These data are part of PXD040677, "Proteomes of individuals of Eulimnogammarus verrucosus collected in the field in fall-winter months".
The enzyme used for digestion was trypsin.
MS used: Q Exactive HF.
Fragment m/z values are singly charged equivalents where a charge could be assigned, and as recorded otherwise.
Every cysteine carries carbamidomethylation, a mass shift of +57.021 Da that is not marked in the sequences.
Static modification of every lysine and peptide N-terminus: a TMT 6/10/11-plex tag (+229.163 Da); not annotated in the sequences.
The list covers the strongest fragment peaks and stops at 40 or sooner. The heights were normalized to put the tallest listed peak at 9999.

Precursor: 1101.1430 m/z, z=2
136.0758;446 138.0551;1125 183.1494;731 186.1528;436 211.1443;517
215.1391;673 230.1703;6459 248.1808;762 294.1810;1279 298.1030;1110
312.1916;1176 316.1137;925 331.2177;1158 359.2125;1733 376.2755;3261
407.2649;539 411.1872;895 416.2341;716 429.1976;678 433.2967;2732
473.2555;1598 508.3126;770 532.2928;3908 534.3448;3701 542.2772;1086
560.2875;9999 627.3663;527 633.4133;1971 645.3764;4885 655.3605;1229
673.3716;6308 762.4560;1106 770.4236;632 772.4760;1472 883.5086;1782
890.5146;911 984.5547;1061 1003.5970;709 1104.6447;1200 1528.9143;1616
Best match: EGGSIPITITLQEVTGK
Chance of being right: 0.99
Formula: C92[13C]8H171N21[15N]2O31; Error: -0.3 ppm; Explained intensity: 87%; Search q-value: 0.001; Neutral mass: 2200.271 Da; Order taken from the database: none
Interpreted peaks: 376.2755 is y1; 433.2967 is y2; 534.3448 is y3; 633.4133 is y4; 762.4560 is y5; 890.5146 is y6; 1003.5970 is y7; 1104.6447 is y8; 1528.9143 is y12; 359.2125 is b1; 416.2341 is b2; 473.2555 is b3; 560.2875 is b4; 673.3716 is b5; 770.4236 is b6; 883.5086 is b7; 984.5547 is b8; 542.2772 is b4-H2O; 655.3605 is b5-H2O; 331.2177 is a1; 532.2928 is a4; 645.3764 is a5; 183.1494 is internal IP-CO; 211.1443 is internal IP; 215.1391 is internal IT; 294.1810 is internal PIT-H2O; 312.1916 is internal PIT; 230.1703 is whole tag